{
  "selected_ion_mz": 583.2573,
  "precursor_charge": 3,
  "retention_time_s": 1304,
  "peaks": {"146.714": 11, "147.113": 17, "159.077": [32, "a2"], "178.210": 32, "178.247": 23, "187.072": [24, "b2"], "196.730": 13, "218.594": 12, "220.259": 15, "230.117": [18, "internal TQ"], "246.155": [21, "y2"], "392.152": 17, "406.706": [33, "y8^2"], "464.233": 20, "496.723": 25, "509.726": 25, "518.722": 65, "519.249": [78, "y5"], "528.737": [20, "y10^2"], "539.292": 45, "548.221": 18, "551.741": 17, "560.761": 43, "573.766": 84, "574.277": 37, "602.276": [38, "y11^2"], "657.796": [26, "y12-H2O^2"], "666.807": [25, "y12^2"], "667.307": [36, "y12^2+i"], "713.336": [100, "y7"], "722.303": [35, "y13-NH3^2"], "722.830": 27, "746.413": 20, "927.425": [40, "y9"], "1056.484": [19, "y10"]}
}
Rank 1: DATQEFEDVGHSGEAR (confident)
Precursor error: +3.2 ppm | Bonds covered: 9 of 15 | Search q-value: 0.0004 | Source protein: Uncharacterized protein (I4F81_012731, A0ACC3CJH5) | Order not fixed by the main ion series: D1-A2, T3-Q4, G10-H11, S12-E14, A15-R16

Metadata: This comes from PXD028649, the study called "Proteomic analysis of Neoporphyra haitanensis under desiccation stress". Source organism: Pyropia haitanensis. Sample details: material: thalli; treatment: hydrated (control). The enzyme used for digestion was trypsin. The instrument was Orbitrap Fusion Lumos, and the fragmentation method was HCD.